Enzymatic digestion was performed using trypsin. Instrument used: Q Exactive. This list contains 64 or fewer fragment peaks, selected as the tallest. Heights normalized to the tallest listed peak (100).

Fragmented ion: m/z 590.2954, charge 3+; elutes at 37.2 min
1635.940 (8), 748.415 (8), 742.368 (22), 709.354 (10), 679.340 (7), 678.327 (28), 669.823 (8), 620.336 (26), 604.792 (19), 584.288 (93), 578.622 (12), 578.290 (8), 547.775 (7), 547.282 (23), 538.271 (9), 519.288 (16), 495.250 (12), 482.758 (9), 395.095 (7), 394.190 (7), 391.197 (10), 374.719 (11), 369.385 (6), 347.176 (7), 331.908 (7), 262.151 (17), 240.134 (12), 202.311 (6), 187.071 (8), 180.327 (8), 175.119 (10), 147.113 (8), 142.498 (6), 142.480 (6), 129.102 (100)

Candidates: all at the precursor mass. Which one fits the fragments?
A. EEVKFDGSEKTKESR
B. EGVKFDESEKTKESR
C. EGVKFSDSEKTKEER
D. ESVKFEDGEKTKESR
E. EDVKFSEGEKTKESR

It's B: EGVKFDESEKTKESR.

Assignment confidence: 99%
Interpreted peaks: {"y1": 175.12, "b2": 187.07, "y2": 262.15, "y6++": 374.72, "y3": 391.20, "b7-H2O++": 394.19, "y8++": 482.76, "y12+++": 495.25, "y4": 519.29, "y9-H2O++": 538.27, "y9++": 547.28, "prec-H2O+++": 584.29, "y10++": 604.79, "y5": 620.34, "y11++": 678.33, "y12++": 742.37}